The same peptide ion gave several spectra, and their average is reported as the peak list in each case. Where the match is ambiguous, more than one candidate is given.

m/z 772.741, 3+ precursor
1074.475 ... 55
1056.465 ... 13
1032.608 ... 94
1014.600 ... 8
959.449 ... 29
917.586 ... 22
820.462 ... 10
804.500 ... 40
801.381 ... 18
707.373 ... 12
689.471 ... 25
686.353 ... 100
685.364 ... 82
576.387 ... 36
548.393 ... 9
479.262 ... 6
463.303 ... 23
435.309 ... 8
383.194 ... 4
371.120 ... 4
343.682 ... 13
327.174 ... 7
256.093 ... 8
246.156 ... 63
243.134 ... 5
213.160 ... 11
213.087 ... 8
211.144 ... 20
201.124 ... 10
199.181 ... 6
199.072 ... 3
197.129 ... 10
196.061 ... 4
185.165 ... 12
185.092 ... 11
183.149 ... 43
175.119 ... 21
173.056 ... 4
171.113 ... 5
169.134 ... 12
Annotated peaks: {"y1 +R": 175.119, "y2 +A": 246.156, "y6": 686.353, "y6++": 343.682, "y7 +D": 801.381, "y9 +GT": 959.449, "y10 +D": 1074.475, "b2 +VL": 213.160, "b4 +LH": 463.303, "b5 +L": 576.387, "b6 +I": 689.471, "b7 +D": 804.500, "b8 +I": 917.586, "b9 +D": 1032.608, "y10-H2O": 1056.465, "b9-H2O": 1014.600, "a2": 185.165, "a4": 435.309, "a5": 548.393, "PV-CO internal": 169.134, "DG internal": 173.056, "PI-CO internal": 183.149, "DP-CO internal": 185.092, "PV internal": 197.129, "PI internal": 211.144, "DP internal": 213.087, "PIDG internal": 383.194, "HLID internal": 479.262}
Likeliest peptide: VLLHLIDIDPIDGTDPVEN[Deamidated]AR (confidence 0.99)
Chemical formula: C102H166N26O35 | Calculated mass: 2315.2009 Da | Protein match: GTPase ObgE/CgtA (obgE, P42641) | Protein positions: 240-260 | Taxon: Escherichia coli | Order not fixed by the main ion series: V1-L2, L3-H4, P10-I11, G13-T14, P16-N19

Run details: The sample was obtained from Escherichia coli. MS/MS fragmentation: HCD.